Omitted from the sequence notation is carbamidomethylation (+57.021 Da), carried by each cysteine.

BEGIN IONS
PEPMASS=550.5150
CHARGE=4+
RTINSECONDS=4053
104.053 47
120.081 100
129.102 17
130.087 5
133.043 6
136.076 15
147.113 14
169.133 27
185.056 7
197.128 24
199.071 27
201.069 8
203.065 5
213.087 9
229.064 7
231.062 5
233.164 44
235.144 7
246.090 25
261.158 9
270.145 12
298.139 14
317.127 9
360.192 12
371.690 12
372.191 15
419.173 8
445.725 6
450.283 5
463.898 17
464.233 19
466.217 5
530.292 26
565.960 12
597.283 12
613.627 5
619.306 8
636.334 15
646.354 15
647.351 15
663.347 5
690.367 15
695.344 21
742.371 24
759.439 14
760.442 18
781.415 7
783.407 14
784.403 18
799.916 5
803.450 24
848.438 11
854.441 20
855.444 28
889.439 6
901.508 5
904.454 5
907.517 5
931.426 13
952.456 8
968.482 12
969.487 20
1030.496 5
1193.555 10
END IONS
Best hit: DDICPGEDKELYNTVFKR (confidence 90%)
Calculated mass: 2198.0314 Da | Protein's organism: Bacteroides intestinalis | Residues the ladder does not order: G6-V15, F16-R18
Fragment annotation: 120.08 -> imm. F, 695.34 -> y17+++, 136.08 -> imm. Y, 565.96 -> y14+++, 848.44 -> y14++, 619.31 -> y15+++, 133.04 -> imm. C(cam), 231.06 -> b2, 203.07 -> a2, 450.28 -> y3, 799.92 -> y13++
Looks chimeric with: SFKPSVIFPDPATNK [z=3] - 147.11 -> y1, 261.16 -> y2, 530.29 -> y5, 646.35 -> b6, 742.37 -> y7, 759.44 -> b7, 889.44 -> y8

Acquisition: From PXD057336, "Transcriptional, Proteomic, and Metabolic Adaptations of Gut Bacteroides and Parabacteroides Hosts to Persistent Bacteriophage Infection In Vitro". The protease here was trypsin. Instrument: Orbitrap Exploris 480, HCD.